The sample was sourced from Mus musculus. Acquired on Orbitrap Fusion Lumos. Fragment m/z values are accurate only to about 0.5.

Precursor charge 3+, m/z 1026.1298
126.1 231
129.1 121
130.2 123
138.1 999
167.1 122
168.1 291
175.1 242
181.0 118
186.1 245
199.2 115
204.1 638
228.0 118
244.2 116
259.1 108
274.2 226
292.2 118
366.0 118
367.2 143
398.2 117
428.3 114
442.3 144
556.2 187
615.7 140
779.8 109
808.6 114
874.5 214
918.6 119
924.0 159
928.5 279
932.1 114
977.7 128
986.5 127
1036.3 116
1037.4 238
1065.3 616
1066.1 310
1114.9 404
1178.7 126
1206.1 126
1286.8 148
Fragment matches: -
Peptide matches: unassigned
Precursor neutral mass: 3075.368 Da